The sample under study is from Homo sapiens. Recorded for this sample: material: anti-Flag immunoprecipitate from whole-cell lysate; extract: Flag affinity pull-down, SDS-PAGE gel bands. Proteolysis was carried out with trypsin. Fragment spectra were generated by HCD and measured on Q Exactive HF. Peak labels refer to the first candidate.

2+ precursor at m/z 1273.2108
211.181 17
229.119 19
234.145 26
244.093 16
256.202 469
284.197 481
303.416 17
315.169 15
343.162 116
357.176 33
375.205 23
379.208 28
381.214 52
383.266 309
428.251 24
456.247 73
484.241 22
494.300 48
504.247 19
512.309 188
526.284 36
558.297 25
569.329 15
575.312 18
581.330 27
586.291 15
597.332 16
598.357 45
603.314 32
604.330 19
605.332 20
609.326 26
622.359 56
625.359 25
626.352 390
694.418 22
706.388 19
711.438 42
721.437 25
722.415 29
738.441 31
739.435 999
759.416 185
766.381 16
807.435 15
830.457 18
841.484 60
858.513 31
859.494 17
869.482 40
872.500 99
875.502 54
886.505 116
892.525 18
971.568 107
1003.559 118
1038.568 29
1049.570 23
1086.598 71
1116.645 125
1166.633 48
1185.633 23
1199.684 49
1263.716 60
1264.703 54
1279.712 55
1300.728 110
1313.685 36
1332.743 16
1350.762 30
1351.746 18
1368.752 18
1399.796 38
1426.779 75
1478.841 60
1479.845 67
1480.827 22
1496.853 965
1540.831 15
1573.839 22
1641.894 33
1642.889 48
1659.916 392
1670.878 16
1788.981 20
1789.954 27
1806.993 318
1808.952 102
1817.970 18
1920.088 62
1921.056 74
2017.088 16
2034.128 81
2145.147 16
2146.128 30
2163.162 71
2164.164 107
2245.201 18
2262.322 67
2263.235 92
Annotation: 234.145 is y2 +SK, 381.214 is y3 +F, 494.300 is y4 +I, 622.359 is y5 +Q, 759.416 is y6 +H, 872.500 is y7 +L, 971.568 is y8 +V, 1086.598 is y9 +D, 1199.684 is y10 +L, 1300.728 is y11 +T, 1399.796 is y12 +V, 1496.853 is y13 +P, 1659.916 is y14 +Y, 830.457 is y14^2, 1806.993 is y15 +F, 2034.128 is y17 +NL, 2163.162 is y18 +E, 284.197 is b2 +(cam)-II, 383.266 is b3 +V, 512.309 is b4 +E, 626.352 is b5 +N, 739.435 is b6 +L, 886.505 is b7 +F, 1049.570 is b8 +Y, 605.332 is y5-17, 1478.841 is y13-18, 1641.894 is y14-18, 1642.889 is y14-17, 1788.981 is y15-18, 1789.954 is y15-17, 2017.088 is y17-17, 2145.147 is y18-18, 2146.128 is y18-17, 2245.201 is y19-17, 609.326 is b5-17, 722.415 is b6-17, 869.482 is b7-17, 256.202 is a2, 598.357 is a5, 711.438 is a6, 858.513 is a7, 1264.703 is precursor-17^2, 229.119 is internal VE, 244.093 is internal EN, 343.162 is internal VEN, 357.176 is internal ENL, 375.205 is internal NLF, 379.208 is internal LHQ, 456.247 is internal IVEN, 504.247 is internal ENLF, 526.284 is internal PVTLD, 625.359 is internal PVTLDV, 1479.845 is y13-18 13C, 2164.164 is y18 13C
Candidate sequences:
  (cam)-IIVENLFYPVTLDVLHQIFSK (75%)
Precursor neutral mass: 2544.407 Da